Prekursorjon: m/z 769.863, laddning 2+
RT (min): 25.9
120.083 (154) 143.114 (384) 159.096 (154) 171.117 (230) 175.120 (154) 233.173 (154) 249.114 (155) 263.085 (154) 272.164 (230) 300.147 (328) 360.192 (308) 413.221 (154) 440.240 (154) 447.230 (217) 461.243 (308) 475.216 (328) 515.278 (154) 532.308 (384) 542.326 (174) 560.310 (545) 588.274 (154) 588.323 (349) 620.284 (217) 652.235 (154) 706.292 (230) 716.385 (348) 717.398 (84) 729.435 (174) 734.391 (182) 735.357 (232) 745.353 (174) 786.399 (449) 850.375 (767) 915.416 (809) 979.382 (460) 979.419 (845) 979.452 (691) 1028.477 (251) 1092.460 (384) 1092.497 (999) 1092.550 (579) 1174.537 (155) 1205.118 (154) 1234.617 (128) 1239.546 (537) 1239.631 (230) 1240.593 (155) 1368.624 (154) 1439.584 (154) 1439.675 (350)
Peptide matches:
#1 VAEFLEDM[Oxidation]IDGQR, probability 99%
Modified residues: oxidation on M8
Chemical formula: C65H103N17O24S
Calculated monoisotopic mass: 1537.7083 Da
Matched intensity: 57%
Backbone bonds with an ion: 11 of 12
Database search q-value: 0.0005
Species: Opisthorchis viverrini
Residues the ladder does not order: G11-Q12
Fragment matches: 175.120 y1 | 360.192 y3 | 475.216 y4 | 588.323 y5 | 735.357 y6 | 850.375 y7 | 979.419 y8 | 1092.497 y9 | 1239.546 y10 | 620.284 y10(2+) | 1368.624 y11 | 1439.675 y12 | 171.117 b2 | 300.147 b3 | 447.230 b4 | 560.310 b5 | 915.416 y8-CH4SO | 143.114 a2 | 272.164 a3 | 532.308 a5 | 461.243 internal AEFL | 120.083 imm(F)

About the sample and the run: Organism: Opisthorchis viverrini. The sample: material: 120k extracellular vesicles from adult worm excretory/secretory products; medium: RPMI 1640 with 1% glucose; extract: intravesicular cargo proteins (sonication release); fraction: gel slice 3. The enzyme used for digestion was trypsin. MS instrument: TripleTOF 6600.